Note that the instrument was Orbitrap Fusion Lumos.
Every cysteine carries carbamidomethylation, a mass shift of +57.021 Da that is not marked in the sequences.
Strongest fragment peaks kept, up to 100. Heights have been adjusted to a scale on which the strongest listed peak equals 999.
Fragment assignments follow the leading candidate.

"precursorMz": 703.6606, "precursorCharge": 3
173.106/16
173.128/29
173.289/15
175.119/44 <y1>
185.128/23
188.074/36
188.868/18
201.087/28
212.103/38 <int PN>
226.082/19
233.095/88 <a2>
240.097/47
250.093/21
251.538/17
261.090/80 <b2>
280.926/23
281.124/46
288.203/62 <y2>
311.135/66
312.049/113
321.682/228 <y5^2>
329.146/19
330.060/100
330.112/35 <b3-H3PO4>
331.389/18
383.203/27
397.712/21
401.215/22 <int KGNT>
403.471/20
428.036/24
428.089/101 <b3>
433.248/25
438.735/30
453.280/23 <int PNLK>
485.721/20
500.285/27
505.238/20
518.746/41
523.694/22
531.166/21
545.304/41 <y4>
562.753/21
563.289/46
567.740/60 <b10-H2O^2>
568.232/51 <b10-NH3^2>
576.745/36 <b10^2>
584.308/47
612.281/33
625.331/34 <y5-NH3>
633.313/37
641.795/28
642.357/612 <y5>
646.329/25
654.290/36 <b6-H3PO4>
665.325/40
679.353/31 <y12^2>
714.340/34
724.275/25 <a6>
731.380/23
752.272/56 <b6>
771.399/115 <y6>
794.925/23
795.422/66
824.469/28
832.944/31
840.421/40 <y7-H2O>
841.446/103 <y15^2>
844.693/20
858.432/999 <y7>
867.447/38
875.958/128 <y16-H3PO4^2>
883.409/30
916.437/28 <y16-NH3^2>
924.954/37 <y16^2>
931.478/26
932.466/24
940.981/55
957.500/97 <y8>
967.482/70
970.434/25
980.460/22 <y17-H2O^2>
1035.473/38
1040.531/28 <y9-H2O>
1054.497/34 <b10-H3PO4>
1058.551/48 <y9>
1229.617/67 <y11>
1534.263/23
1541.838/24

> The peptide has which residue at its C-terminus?
Arginine, written R.

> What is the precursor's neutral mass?
2107.960 Da, calculated as (m/z − 1.00728) × 3.

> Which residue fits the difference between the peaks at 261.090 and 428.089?
Here the gap is 166.999, a match for serine (S) with phosphorylation with its residue mass of 166.998.

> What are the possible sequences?
* MES(+79.97)PNLKGNTVSEPQEIR [high, 99%]

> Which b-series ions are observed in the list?
b2, b3, b6 and b10.

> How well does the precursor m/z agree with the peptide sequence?
From the calculated m/z, 703.6609, an error of -0.5 ppm follows.

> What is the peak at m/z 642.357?
At m/z 642.357 the ion is y5, which denotes the last 5 residues (PQEIR), charge 1+.